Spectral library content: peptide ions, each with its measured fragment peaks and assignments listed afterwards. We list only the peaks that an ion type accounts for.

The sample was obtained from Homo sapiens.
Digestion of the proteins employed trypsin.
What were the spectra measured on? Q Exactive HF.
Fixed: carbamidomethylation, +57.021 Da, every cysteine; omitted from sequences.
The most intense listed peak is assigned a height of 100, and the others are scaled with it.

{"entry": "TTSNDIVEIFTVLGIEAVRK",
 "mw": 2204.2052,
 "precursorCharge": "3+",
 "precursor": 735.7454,
 "ms2": [[147.112, 7, "y1"], [173.128, 7, "internal-TV-CO"], [175.106, 37, "a2"], [185.092, 17, "b2-H2O"], [185.164, 4, "internal-IV-CO"], [201.123, 17, "internal-TV"], [202.081, 13, "internal-SN"], [203.102, 25, "b2"], [213.161, 7, "internal-IV"], [215.139, 8, "internal-EI-CO"], [229.117, 22, "internal-DI"], [230.076, 7, "internal-ND"], [233.164, 5, "internal-IF-CO"], [243.133, 8, "internal-EI"], [261.159, 10, "internal-IF"], [272.122, 9, "b3-H2O"], [303.212, 4, "y2"], [317.108, 37, "internal-SND"], [342.201, 19, "internal-IVE"], [343.159, 8, "internal-NDI"], [418.157, 7, "internal-TSND"], [430.193, 12, "internal-SNDI"], [457.228, 5, "internal-DIVE"], [473.318, 17, "y4"], [519.202, 7, "b5"], [602.360, 28, "y5"], [737.934, 7, "y13²⁺"], [772.466, 100, "y7"], [787.473, 4, "y14²⁺"], [860.396, 4, "b8"], [885.550, 76, "y8"], [984.624, 27, "y9"], [1085.670, 43, "y10"], [1232.731, 49, "y11"], [1345.819, 22, "y12"], [1474.855, 20, "y13"], [1573.926, 14, "y14"]]}
Match probability: 0.99